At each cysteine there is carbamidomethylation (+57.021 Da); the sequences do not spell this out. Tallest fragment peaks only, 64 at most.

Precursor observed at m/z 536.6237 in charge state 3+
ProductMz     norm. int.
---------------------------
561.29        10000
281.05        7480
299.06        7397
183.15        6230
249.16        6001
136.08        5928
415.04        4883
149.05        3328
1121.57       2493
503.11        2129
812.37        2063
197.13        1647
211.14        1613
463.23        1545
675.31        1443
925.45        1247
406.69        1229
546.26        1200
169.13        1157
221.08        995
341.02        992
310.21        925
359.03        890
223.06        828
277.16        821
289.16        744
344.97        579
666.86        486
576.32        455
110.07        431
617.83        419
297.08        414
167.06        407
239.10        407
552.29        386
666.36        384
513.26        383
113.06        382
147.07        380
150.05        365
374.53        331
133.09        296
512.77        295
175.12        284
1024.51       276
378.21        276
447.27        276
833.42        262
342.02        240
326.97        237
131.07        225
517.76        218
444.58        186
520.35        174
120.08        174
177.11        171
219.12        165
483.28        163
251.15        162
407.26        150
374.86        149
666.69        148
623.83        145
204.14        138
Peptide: YIPIPVLHEGAENR [99%]
Mods: none
Formula: C73H114N20O21
Theoretical neutral mass: 1606.8467 Da
Matched intensity: 59%
Backbone bonds with an ion: 10 of 13
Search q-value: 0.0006
From protein: BAG family molecular chaperone regulator 3 (BAG3, O95817)
Residues: 93-106
Taxon: Homo sapiens
Precursor neutral mass: 1606.849 Da
Specificity: one end was not made by the enzyme
Order not fixed by the main ion series: Y1-I2, G10-E12
Peaks accounted for:
175.12  y1
289.16  y2
546.26  y5
675.31  y6
812.37  y7
406.69  y7^2
925.45  y8
463.23  y8^2
1024.51  y9
512.77  y9^2
1121.57  y10
561.29  y10^2
617.83  y11^2
666.36  y12^2
444.58  y12^3
277.16  b2
552.29  y10-H2O^2
249.16  a2
169.13  int. PV-CO
183.15  int. IP-CO
197.13  int. PV
211.14  int. IP
251.15  int. LH
310.21  int. IPV
407.26  int. PIPV
447.27  int. PVLH
576.32  int. PVLHE
110.07  immonium H
136.08  immonium Y
666.86  y12^2+i

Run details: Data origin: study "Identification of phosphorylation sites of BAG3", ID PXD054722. Biological source: Homo sapiens. Sample conditions: strain: HEK293; material: cells; genotype: BAG3-FLAG + CaMKIIβ(D-S)-Myc overexpression; extract: anti-FLAG immunoprecipitate, BAG3 gel band, trypsin digest. Protein digestion was performed with trypsin. These are HCD spectra acquired on Q Exactive.